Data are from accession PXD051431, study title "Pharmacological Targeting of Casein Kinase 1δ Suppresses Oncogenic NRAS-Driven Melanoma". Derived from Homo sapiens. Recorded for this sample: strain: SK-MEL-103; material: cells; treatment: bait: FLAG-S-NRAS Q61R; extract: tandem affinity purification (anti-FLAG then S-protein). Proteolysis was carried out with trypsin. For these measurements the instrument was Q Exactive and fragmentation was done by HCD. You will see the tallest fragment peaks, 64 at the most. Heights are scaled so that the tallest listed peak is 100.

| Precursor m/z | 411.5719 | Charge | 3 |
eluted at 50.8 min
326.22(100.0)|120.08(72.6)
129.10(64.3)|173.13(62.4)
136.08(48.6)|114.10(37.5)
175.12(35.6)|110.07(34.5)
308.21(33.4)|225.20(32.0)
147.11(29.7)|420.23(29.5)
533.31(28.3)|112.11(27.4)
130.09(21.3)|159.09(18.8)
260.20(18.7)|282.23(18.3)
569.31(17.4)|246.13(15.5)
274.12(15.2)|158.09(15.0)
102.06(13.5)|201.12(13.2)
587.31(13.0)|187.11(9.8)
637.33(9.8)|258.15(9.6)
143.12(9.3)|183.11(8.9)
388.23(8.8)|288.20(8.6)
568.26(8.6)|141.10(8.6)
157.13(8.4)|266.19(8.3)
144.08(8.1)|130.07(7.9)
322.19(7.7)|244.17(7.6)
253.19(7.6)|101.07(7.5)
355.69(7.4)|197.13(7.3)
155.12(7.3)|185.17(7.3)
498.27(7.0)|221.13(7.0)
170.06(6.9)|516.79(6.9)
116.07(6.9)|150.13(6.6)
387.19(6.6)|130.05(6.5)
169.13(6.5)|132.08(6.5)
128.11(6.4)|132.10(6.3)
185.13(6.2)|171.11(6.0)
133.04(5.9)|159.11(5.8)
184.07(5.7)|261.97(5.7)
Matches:
#1 SLKEELLC[Carbamidomethyl]LK [50%]
#2 SLKEELIC[Carbamidomethyl]LK [50%]
The sequence fits with Ile and with Leu.
Neutral mass: 1231.694 Da
Assignments (first sequence):
- 102.06: imm(E)
- 129.10: y1-H2O
- 130.09: y1-NH3
- 133.04: imm(C(cam))
- 147.11: y1
- 173.13: a2
- 183.11: b2-H2O
- 201.12: b2
- 260.20: y2
- 420.23: y3
- 516.79: y8²⁺
- 533.31: y4
- 587.31: b5